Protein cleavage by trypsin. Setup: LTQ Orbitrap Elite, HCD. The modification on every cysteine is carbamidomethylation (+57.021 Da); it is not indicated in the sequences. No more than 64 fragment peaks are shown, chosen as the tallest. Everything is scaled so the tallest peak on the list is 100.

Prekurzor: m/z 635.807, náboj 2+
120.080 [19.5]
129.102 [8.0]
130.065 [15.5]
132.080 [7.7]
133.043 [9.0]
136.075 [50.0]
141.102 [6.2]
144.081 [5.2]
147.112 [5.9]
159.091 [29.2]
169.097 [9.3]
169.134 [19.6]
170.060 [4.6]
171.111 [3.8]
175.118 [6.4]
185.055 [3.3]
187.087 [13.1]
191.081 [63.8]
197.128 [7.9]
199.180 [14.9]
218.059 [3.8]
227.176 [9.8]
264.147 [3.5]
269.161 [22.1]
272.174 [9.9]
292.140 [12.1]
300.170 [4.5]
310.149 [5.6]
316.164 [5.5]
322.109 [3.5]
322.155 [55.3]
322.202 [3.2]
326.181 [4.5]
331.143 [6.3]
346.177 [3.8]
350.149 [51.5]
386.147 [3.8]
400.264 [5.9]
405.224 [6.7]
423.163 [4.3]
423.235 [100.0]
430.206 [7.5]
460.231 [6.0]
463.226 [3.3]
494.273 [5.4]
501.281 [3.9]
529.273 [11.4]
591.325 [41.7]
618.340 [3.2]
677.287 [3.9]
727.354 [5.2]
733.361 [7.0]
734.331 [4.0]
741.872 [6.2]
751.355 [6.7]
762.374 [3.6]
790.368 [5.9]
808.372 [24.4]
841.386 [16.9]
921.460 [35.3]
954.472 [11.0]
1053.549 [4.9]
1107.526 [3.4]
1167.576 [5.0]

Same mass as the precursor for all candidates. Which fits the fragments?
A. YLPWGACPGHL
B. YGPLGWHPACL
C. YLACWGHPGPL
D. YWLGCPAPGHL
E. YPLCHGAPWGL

YWLGCPAPGHL (D). Count of matched b and y ions: 5 for A, 2 for B, 1 for C, 11 for D and 1 for E.

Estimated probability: 99%
Explained peaks: [(423.24, "y4"), (322.16, "a2"), (350.15, "b2"), (136.08, "imm Y"), (591.33, "y6"), (921.46, "y9"), (159.09, "imm W"), (808.37, "y8"), (269.16, "y2"), (292.14, "internal PGH"), (272.17, "internal WL-CO"), (169.10, "internal PA"), (133.04, "imm C(cam)"), (751.36, "y7"), (405.22, "y4-H2O"), (331.14, "internal LGC"), (141.10, "internal PA-CO"), (460.23, "internal PAPGH"), (494.27, "y5"), (326.18, "y3"), (300.17, "internal WL"), (218.06, "internal GC"), (171.11, "internal LG"), (386.15, "internal GCPA"), (1107.53, "y10"), (463.23, "b3")]